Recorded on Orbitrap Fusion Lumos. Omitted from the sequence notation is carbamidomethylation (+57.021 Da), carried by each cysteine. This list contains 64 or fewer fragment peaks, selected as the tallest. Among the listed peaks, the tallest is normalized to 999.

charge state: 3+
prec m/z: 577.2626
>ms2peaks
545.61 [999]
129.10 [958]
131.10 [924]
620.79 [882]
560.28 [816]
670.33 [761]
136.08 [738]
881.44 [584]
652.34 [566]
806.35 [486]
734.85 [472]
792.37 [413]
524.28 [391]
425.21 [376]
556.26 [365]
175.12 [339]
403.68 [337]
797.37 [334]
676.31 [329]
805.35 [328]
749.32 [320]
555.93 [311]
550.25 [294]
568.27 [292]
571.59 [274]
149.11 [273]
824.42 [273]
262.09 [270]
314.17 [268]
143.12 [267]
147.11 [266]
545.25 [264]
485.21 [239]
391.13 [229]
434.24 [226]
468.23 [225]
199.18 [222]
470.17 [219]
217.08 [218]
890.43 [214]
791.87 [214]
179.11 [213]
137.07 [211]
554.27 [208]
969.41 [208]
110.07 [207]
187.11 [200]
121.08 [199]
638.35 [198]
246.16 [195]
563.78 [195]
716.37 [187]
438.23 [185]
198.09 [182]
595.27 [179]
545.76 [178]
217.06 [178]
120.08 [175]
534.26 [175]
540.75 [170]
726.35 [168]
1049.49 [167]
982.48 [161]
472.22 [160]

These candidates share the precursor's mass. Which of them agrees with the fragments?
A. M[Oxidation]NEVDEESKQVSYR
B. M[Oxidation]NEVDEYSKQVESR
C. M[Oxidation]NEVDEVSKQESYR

A, sequence M[Oxidation]NEVDEESKQVSYR.

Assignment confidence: 0.99
Peak identities: {"y1": 175.12, "y3": 425.21, "y4": 524.28, "y5": 652.34, "y7^2": 434.24, "y10^2": 620.79, "y11^2": 670.33, "y12^2": 734.85, "y13^2": 791.87, "b2": 262.09, "b3": 391.13, "y9-H2O^2": 554.27, "b2-CH4SO": 198.09, "precursor-CH4SO^3": 555.93, "precursor-NH3^3": 571.59, "Y immonium": 136.08, "precursor-CH4SO^3 isotope": 556.26}